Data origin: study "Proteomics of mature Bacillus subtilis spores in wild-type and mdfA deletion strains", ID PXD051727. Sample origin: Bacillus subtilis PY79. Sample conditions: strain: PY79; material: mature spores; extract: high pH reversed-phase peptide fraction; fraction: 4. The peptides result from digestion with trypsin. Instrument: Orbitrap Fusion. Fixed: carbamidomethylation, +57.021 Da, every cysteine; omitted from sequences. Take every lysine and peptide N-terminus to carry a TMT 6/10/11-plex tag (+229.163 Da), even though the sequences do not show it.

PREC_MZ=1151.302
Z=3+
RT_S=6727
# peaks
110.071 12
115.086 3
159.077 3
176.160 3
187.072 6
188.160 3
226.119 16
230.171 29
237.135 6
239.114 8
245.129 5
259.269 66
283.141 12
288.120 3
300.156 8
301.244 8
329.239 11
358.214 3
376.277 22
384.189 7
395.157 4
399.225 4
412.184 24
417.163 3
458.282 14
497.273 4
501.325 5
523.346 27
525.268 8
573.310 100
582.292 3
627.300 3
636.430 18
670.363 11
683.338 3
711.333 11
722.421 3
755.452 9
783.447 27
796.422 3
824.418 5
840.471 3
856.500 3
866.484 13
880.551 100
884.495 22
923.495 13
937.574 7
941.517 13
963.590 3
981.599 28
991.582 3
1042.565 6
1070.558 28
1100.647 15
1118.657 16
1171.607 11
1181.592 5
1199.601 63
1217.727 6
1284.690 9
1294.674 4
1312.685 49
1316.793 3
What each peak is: [(376.277, "y1"), (523.346, "y2"), (636.430, "y3"), (880.551, "y5"), (981.599, "y6"), (1118.657, "y7"), (1217.727, "y8"), (1316.793, "y9"), (1284.690, "y21²⁺"), (329.239, "b1"), (458.282, "b2"), (573.310, "b3"), (670.363, "b4"), (783.447, "b5"), (884.495, "b6"), (941.517, "b7"), (1070.558, "b8"), (1199.601, "b9"), (1312.685, "b10"), (963.590, "y6-H2O"), (1100.647, "y7-H2O"), (856.500, "y13-NH3²⁺"), (866.484, "b6-H2O"), (1181.592, "b9-H2O"), (1294.674, "b10-H2O"), (301.244, "a1"), (755.452, "a5"), (1042.565, "a8"), (1171.607, "a9"), (159.077, "internal TG"), (187.072, "internal GE"), (226.119, "internal PQ"), (237.135, "internal VH"), (239.114, "internal HT"), (245.129, "internal PF"), (283.141, "internal PQG"), (288.120, "internal TGE"), (300.156, "internal GEI"), (358.214, "internal PFL"), (399.225, "internal GEIV"), (412.184, "internal PQGE"), (417.163, "internal TGEE"), (525.268, "internal PQGEI"), (582.292, "internal PQGEIG"), (627.300, "internal PLTGEE"), (110.071, "H immonium"), (230.171, "intact tag")]
Assignment: VEDPLTGEELPQGEIGEIVVHTPFLFK (prob. 0.99)
Modified residues: only the fixed ones | Elemental formula: C154[13C]8H253N33[15N]2O47 | Theoretical neutral mass: 3450.8692 Da | Share of listed intensity explained: 84% | Backbone bonds with an ion: 18 of 26 | From protein: Putative acyl--CoA ligase YdaB (ydaB, P96575) | Protein's organism: Bacillus subtilis | Precursor neutral mass: 3450.884 Da